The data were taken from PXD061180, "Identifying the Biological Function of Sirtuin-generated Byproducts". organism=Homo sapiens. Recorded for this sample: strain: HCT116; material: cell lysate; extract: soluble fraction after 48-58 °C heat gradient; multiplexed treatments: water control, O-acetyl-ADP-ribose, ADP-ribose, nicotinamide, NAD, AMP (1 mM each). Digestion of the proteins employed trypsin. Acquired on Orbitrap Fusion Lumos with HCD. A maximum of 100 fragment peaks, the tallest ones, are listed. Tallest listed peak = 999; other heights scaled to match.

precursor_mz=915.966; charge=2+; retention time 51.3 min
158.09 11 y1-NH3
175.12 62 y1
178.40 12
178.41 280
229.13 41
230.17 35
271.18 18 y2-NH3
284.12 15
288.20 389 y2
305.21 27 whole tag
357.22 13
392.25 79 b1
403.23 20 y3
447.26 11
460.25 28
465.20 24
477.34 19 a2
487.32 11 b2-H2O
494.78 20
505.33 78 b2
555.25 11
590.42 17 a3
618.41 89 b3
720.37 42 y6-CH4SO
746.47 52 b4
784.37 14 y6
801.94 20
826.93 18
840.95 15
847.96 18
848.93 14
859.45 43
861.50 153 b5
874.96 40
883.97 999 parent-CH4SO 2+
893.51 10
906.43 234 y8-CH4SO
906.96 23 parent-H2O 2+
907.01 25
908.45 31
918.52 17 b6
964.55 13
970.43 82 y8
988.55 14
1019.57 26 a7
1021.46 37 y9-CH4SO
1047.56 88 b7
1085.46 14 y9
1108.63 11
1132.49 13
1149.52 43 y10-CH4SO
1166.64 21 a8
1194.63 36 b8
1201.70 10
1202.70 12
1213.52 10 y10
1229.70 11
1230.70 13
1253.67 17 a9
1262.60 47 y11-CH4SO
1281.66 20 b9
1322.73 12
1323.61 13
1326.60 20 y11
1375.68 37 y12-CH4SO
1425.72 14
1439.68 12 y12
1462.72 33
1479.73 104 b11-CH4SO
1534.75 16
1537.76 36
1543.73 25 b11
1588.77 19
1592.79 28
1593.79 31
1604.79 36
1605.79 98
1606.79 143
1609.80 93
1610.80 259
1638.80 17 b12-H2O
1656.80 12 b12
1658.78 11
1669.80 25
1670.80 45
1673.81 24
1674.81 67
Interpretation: [+304.2071]-SLLQDGEFSM[+15.9949]DLR
Estimated probability: 99%
PTMs: a TMTpro tag on the N-terminus and oxidation on M10; Chemical formula: C72[13C]7H128N18[15N]2O27S; Matched intensity: 62%; Bonds covered: 12 of 12; From protein: Profilin-1 (PFN1, P07737); Protein positions: 77-89; Neutral mass: 1829.917 Da; Residues whose order the peaks leave open: none